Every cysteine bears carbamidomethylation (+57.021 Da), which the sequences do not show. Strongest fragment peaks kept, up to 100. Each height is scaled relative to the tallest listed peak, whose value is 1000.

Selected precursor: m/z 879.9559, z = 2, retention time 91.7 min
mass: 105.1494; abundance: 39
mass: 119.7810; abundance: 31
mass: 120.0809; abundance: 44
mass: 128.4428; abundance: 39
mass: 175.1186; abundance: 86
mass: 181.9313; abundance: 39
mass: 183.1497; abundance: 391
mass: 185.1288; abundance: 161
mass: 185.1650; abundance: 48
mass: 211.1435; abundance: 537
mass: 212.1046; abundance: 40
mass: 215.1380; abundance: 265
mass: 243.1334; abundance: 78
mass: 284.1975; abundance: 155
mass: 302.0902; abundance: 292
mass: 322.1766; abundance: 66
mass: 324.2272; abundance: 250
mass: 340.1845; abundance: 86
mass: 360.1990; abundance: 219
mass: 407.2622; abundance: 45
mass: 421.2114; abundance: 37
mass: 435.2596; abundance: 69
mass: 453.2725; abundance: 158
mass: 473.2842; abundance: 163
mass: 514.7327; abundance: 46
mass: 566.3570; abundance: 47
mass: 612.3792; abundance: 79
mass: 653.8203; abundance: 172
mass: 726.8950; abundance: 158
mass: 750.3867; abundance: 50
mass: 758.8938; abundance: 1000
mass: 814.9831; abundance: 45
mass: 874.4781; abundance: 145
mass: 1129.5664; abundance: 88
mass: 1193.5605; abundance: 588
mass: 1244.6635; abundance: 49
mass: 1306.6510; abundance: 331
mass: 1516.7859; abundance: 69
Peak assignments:
y1 +R: 175.12
y3 +GQ: 360.20
y4 +L: 473.28
y8: 874.48
y11 +GDM[Oxidation]: 1193.56
y12 +I: 1306.65
y12++: 653.82
y14 +PI: 1516.79
y14++: 758.89
b2 +EI: 243.13
b3 +P: 340.18
b4 +I: 453.27
b5 +I: 566.36
y11-CH4SO: 1129.57
y14-CH4SO++: 726.90
y14-NH3++: 750.39
b3-H2O: 322.18
b4-H2O: 435.26
a2: 215.14
internal IP-CO: 183.15
internal IP: 211.14
internal IIG: 284.20
internal IPI: 324.23
Suggested sequence: EIPIIGDM[Oxidation]SSNILGQR (confidence 0.99)
Mods: oxidation on M8
Formula: C74H127N21O26S
Monoisotopic mass: 1757.8982 Da
Explained intensity: 83%
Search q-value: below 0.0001
Protein match: Phosphoserine aminotransferase (serC, A0A3Q8CZB0)
Position in protein: 167-182
Protein's organism: Liquorilactobacillus hordei
Measured neutral mass: 1757.897 Da
Order taken from the database: E1-I2, G6-M8, S9-I12, G14-Q15

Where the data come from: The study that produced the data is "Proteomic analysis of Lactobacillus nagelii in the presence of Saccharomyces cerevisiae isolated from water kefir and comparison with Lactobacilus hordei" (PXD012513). Sample details: organism: Liquorilactobacillus hordei; strain: TMW 1.1822; material: whole culture cells; treatment: none (single culture); time: 10 hour; medium: water kefir medium. For digestion, trypsin was used. Instrument used: Q Exactive HF. Fragmentation used: HCD.